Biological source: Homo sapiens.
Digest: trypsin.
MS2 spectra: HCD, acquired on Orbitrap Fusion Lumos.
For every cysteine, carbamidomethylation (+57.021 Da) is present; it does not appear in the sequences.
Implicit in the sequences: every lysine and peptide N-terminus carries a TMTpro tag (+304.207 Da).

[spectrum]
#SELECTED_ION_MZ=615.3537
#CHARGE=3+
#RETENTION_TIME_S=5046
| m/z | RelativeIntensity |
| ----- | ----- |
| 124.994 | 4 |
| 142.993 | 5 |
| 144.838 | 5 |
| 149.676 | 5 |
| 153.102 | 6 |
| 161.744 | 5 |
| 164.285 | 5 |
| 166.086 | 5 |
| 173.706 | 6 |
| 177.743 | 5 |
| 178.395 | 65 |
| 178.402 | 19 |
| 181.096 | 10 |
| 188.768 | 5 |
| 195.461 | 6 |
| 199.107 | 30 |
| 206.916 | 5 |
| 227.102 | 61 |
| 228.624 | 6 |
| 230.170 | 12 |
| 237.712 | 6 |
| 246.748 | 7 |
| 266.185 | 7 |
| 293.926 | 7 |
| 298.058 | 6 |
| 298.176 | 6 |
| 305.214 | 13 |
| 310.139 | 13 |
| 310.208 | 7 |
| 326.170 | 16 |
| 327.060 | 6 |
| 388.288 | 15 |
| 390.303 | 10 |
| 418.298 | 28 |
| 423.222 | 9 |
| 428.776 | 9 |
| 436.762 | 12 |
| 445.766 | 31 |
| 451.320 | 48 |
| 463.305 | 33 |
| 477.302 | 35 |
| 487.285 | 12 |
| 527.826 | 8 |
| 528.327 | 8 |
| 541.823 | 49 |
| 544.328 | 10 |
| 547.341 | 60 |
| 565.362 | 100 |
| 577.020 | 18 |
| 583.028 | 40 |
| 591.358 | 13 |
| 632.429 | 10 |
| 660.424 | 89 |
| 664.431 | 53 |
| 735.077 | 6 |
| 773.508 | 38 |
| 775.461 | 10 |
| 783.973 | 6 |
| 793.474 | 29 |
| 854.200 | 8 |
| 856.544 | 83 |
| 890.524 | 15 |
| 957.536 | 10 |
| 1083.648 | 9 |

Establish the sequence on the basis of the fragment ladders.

The precursor ion (m/z 615.3537, charge 3+) has a neutral mass of 1843.039 Da.

With water plus a proton (19.018) as the starting point, the y ladder from the C-terminus reads:
y1 451.320: +432.302 = K(+304.21)
y2 565.362: +114.042 = N
y3 664.431: +99.069 = V
y4 793.474: +129.043 = E
y5 890.524: +97.050 = P
Subtract the last y ion from the whole peptide (MH+): 953.52 = an unread stretch

b-ion ladder, read starting at the N-terminus, from a single proton (1.007):
b1 418.298: +417.291 = L/I with the terminal +304.21
b2 547.341: +129.043 = E
b3 660.424: +113.083 = L/I
b4 773.508: +113.084 = L/I

Given the precursor mass, the b ion at 773.508 and the y ion at 890.524 break bonds that are 181.02 apart: T(+79.97)

Matched to IEILT(ph)PEVNK, 1843.035 Da calc. The ladders do not distinguish L from I.

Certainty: near certain
Labelled peaks: 565.362 y(2) | 660.424 b(3) | 856.544 b(5)-H3PO4 | 227.102 internal-PE | 547.341 b(2) | 664.431 y(3) | 451.320 y(1) | 773.508 b(4) | 445.766 y(5)²⁺ | 199.107 internal-PE-CO | 793.474 y(4) | 418.298 b(1) | 326.170 internal-PEV | 890.524 y(5) | 305.214 whole tag | 436.762 y(5)-H2O²⁺ | 487.285 y(6)-H3PO4²⁺ | 390.303 a(1) | 775.461 y(4)-H2O | 632.429 a(3)